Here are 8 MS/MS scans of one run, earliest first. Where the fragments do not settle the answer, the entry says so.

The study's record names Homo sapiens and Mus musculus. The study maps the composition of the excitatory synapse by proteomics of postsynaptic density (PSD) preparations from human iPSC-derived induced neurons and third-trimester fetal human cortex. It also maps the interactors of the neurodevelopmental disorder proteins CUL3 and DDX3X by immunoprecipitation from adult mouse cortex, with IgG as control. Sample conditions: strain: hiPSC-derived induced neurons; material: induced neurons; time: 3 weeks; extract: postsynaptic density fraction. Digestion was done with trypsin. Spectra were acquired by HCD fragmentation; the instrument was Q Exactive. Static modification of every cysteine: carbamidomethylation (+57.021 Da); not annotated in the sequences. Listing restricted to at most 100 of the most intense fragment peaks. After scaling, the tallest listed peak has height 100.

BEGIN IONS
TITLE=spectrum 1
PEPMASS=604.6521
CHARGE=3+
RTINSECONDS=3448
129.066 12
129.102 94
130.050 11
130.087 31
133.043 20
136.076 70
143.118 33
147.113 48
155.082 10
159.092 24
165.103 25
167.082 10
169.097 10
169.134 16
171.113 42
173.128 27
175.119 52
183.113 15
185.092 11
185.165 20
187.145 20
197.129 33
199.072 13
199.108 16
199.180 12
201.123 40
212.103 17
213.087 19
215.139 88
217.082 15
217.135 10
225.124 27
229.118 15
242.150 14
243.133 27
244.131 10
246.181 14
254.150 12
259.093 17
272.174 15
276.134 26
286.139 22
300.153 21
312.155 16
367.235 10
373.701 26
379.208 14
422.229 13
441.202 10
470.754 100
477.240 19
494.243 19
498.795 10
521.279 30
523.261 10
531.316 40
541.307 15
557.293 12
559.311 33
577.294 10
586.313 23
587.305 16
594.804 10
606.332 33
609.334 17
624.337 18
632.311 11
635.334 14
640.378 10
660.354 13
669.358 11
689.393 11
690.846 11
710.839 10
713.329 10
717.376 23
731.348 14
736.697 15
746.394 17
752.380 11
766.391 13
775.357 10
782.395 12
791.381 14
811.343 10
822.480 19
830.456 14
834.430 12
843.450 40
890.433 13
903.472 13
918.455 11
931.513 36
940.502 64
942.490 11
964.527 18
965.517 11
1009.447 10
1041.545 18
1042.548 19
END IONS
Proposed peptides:
1) ELGLEEVTPPHGTLYR selected as M+1 | 0.99
Explained intensity: 31%
Interpreted peaks: imm. Y (136.076) | y1 (175.119) | a2 (215.139) | b2-H2O (225.124) | b2 (243.133) | b3 (300.153) | y6(2+) (373.701) | y7(2+) (422.229) | y8(2+) (470.754) | y9(2+) (521.279) | y5 (609.334) | y11(2+) (635.334) | y12-H2O(2+) (690.846) | y6 (746.394) | b7-H2O (752.380) | y7 (843.450) | y8 (940.502) | y9 (1041.545) | y9+i (1042.548)

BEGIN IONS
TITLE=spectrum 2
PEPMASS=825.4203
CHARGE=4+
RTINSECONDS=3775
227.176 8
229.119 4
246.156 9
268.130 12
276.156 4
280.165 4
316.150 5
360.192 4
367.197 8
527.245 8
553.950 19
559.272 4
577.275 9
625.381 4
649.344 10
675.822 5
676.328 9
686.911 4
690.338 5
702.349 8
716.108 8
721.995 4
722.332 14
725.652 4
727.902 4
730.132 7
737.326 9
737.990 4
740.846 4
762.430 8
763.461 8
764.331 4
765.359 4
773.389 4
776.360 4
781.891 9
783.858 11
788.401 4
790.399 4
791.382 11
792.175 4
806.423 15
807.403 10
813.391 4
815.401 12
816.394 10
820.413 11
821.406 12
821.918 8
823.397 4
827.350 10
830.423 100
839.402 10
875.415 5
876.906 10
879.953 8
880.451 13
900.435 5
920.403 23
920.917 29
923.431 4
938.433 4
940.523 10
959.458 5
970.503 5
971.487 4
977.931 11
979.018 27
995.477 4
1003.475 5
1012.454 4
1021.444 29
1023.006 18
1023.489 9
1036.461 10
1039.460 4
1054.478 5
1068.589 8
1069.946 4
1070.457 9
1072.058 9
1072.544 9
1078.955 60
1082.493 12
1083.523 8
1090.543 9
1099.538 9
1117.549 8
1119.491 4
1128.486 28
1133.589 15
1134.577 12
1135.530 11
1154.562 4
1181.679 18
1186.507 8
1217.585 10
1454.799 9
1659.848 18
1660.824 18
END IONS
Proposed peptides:
1) LTYSTGESNTVVSPTVPGGLSDGQWHTVHLR selected as M+3 | 0.90
Explained intensity: 31%
Interpreted peaks: int LSD (316.150) | b3-H2O (360.192) | int PGGLSD (527.245) | y15(3+) (553.950) | y5 (625.381) | y6 (762.430) | y14-NH3(2+) (773.389) | y14(2+) (781.891) | precursor-NH3(4+) (820.413) | y15-H2O(2+) (821.406) | y15-NH3(2+) (821.918) | y15(2+) (830.423) | y16(2+) (879.953) | y16(2+)+i (880.451) | y18-NH3(2+) (970.503) | y18(2+) (979.018) | b29(3+) (1003.475) | b10-H2O (1036.461) | b10 (1054.478) | y20(2+) (1072.058) | y9 (1133.589) | b11-H2O (1135.530) | y15 (1659.848)

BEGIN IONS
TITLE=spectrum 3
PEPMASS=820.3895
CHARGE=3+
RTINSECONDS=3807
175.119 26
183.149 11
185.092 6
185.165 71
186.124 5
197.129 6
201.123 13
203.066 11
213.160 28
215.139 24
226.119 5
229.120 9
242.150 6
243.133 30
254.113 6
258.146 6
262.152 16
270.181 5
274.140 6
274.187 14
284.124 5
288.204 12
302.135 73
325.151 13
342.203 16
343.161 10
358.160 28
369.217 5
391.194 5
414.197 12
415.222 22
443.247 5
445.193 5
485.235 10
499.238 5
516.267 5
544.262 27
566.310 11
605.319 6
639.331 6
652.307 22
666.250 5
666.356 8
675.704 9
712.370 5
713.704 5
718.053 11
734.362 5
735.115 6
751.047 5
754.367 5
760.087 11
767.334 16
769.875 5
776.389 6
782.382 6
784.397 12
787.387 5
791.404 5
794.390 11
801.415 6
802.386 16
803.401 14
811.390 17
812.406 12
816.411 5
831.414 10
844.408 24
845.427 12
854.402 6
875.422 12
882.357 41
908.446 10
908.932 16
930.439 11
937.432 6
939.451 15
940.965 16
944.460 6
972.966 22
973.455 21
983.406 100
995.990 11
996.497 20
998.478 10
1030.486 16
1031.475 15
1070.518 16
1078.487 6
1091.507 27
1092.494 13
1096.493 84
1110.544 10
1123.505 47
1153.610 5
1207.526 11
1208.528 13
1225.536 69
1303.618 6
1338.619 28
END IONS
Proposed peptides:
1) VIGEDGAEGYSDLFRENAM[Oxidation]LQK selected as M+1 | 0.90
Explained intensity: 22%
Interpreted peaks: a2 (185.165) | b2 (213.160) | y2-NH3 (258.146) | b3 (270.181) | y12(2+) (734.362) | y14-CH4SO(2+) (812.406) | y7-H2O (831.414) | y14(2+) (844.408) | y15(2+) (908.932) | y17-CH4SO(2+) (940.965) | y16(2+) (944.460) | y17(2+) (972.966) | y18-CH4SO(2+) (998.478) | y18(2+) (1030.486) | b11 (1078.487) | y20-CH4SO(2+) (1091.507) | b20(2+) (1092.494) | y20(2+) (1123.505)

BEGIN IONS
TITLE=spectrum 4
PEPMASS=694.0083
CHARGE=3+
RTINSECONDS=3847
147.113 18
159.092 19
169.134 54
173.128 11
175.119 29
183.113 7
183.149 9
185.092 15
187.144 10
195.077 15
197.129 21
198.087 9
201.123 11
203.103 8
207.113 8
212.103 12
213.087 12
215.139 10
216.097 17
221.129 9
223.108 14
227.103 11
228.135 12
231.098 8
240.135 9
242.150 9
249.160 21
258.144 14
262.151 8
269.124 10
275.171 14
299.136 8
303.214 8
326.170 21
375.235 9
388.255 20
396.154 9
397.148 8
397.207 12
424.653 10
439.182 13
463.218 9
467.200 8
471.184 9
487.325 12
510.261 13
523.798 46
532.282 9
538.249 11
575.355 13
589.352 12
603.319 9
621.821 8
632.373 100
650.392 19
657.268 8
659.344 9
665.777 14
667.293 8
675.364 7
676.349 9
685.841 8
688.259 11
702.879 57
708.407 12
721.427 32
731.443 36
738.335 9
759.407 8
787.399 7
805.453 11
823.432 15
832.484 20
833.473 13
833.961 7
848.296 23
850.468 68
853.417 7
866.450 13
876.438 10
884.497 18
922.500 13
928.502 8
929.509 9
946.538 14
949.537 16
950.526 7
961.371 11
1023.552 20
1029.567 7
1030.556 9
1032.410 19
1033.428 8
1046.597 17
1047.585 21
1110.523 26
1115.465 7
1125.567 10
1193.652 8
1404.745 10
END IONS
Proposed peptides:
1) DSGHYQCLATNTVGSILSR selected as M+1 | 0.99
Explained intensity: 27%
Interpreted peaks: y1 (175.119) | int TVG-H2O (240.135) | int TVG (258.144) | y2 (262.151) | y3 (375.235) | b4 (397.148) | b7(2+) (424.653) | y5 (575.355) | y6 (632.373) | b12-H2O(2+) (665.777) | b6 (688.259) | y7 (731.443) | y8 (832.484) | b7 (848.296) | y9-NH3 (929.509) | y9 (946.538) | b8 (961.371) | y10-H2O (1029.567) | y10-NH3 (1030.556) | b9 (1032.410) | y10 (1047.585) | b10-H2O (1115.465)

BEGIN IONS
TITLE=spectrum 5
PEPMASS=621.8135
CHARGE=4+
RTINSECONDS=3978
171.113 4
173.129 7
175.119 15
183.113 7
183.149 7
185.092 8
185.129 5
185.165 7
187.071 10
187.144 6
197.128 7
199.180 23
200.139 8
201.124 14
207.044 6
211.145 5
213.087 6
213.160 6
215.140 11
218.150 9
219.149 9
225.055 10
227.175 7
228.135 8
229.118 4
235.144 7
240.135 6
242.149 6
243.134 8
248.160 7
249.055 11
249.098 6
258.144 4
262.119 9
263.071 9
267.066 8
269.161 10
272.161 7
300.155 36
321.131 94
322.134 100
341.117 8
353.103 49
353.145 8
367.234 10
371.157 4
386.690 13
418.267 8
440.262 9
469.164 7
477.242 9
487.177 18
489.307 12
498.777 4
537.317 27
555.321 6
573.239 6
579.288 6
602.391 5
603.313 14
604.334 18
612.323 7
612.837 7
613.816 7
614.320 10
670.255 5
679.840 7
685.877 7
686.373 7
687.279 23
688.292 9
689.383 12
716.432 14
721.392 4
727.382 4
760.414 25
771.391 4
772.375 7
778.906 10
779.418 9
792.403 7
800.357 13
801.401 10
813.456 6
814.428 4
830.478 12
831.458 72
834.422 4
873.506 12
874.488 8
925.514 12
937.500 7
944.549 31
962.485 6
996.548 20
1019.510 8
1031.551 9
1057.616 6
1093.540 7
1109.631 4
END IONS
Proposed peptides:
1) SNAHYNLQN[Deamidated]AFNLAEQHLGLTK | 0.65
2) SNAHYNLQNAFN[Deamidated]LAEQHLGLTK | 0.20
The fragments leave the site open.
Interpreted peaks (top candidate): y4-NH3(2+) (201.124) | y2 (248.160) | y4 (418.267) | y9(2+) (498.777) | y10(2+) (555.321) | b5 (573.239) | b6-NH3 (670.255) | y12(2+) (685.877) | y12(2+)+i (686.373) | b6 (687.279) | y13(2+) (721.392) | a7 (772.375) | y14(2+) (778.906) | b7 (800.357) | y15-NH3(2+) (834.422) | y8 (925.514) | y9 (996.548) | y10 (1109.631)

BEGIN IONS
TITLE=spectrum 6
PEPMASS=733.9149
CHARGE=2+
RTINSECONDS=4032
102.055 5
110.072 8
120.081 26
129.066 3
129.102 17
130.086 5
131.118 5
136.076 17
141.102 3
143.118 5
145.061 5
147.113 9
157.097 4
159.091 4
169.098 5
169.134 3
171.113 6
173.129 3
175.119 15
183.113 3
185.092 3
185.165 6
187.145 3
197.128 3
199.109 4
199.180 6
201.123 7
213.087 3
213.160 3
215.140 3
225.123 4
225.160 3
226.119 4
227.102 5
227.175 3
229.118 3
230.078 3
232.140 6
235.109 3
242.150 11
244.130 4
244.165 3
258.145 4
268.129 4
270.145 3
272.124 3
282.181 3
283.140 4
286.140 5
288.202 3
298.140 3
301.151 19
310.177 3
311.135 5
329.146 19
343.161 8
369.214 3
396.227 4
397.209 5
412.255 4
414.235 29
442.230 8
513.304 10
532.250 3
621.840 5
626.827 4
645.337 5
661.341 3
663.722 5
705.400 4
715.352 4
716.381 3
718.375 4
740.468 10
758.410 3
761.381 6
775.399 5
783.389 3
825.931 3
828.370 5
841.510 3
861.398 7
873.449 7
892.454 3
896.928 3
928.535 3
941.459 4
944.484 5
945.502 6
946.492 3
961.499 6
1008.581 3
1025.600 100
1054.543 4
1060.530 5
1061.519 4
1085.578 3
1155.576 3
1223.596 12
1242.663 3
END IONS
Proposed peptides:
1) IGN[Deamidated]GVPSTPLILER | 0.99
Explained intensity: 37%
Interpreted peaks: imm. E (102.055) | a2 (143.118) | b2 (171.113) | y1 (175.119) | int GN[Deamidated]G (230.078) | a3 (258.145) | b3-H2O (268.129) | int N[Deamidated]GV (272.124) | b3 (286.140) | int GN[Deamidated]GV (329.146) | b4 (343.161) | y7-H2O(2+) (412.255) | a5 (414.235) | b5 (442.230) | y9(2+) (513.304) | y6 (740.468) | y7 (841.510) | y9-NH3 (1008.581) | y9 (1025.600)

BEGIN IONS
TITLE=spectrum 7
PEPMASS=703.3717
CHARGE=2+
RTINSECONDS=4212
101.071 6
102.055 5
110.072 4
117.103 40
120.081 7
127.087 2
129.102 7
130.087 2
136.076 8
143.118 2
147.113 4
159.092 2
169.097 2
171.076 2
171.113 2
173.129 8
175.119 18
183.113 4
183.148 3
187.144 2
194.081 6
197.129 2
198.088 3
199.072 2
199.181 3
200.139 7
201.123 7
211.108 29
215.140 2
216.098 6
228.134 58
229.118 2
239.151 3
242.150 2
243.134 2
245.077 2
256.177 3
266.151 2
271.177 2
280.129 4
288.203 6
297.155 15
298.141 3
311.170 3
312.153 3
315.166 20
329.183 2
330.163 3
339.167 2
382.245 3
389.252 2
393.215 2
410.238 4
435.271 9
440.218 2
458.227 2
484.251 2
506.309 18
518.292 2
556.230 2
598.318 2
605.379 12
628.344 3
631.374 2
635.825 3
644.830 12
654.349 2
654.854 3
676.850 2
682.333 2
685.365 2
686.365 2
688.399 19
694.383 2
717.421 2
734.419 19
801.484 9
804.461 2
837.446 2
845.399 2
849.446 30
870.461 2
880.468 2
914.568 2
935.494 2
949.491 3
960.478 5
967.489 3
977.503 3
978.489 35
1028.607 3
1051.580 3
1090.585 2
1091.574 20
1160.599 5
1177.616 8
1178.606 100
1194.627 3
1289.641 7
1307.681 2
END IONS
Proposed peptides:
1) VQSLQ[Deamidated]DEVAFLR | 0.99
Explained intensity: 70%
Interpreted peaks: imm. Q (101.071) | imm. E (102.055) | imm. F (120.081) | int VA-CO (143.118) | int VA (171.113) | int SL-CO (173.129) | y1 (175.119) | int SL-H2O (183.113) | int QS-H2O (198.088) | a2 (200.139) | int SL (201.123) | b2-NH3 (211.108) | int LQ[Deamidated]-CO (215.140) | int QS (216.098) | b2 (228.134) | int EV (229.118) | int LQ[Deamidated] (243.134) | int Q[Deamidated]D (245.077) | y2-NH3 (271.177) | y2 (288.203) | b3-H2O (297.155) | b3-NH3 (298.141) | int QSL-H2O (311.170) | int SLQ[Deamidated]-H2O (312.153) | b3 (315.166) | int QSL (329.183) | int SLQ[Deamidated] (330.163) | b4-H2O (410.238) | y3 (435.271) | int QSLQ[Deamidated] (458.227) | y4 (506.309) | y5 (605.379) | y11-H2O(2+) (644.830) | y6 (734.419) | y7 (849.446) | y8-H2O (960.478) | y8 (978.489) | y9 (1091.574) | y10-H2O (1160.599) | y10 (1178.606) | y11-NH3 (1289.641)

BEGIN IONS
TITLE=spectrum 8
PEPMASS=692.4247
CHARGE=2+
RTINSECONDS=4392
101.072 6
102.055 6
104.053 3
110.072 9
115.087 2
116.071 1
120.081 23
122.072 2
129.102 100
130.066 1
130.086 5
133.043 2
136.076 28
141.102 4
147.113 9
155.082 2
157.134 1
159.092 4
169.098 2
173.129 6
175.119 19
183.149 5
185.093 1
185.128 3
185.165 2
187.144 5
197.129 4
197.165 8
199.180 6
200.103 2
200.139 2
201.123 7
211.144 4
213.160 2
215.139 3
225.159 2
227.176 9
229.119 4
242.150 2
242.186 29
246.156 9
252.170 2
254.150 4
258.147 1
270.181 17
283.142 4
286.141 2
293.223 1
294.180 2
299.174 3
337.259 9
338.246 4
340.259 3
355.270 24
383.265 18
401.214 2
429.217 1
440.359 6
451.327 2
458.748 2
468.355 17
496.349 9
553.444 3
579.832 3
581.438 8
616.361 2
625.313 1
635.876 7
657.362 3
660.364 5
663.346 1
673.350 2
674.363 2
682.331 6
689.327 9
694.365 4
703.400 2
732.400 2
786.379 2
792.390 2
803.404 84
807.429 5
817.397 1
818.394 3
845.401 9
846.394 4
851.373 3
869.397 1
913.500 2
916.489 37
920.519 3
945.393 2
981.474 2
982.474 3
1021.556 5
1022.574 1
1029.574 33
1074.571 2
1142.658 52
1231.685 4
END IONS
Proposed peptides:
1) LKLLLPW[Dioxidation]LEAR | 0.80
Interpreted peaks: imm. E (102.055) | imm. W (159.092) | y1 (175.119) | int LP-CO (183.149) | int LL-CO (199.180) | int LP (211.144) | b2-NH3 (225.159) | int LL (227.176) | b2 (242.186) | y2 (246.156) | b3-H2O (337.259) | b3-NH3 (338.246) | int LLL (340.259) | b3 (355.270) | a4 (440.359) | b4-NH3 (451.327) | y7(2+) (458.748) | b4 (468.355) | a5 (553.444) | b5 (581.438) | y10(2+) (635.876) | y5-NH3 (689.327) | y6-NH3 (786.379) | y6 (803.404) | y7 (916.489) | y8 (1029.574) | y9 (1142.658)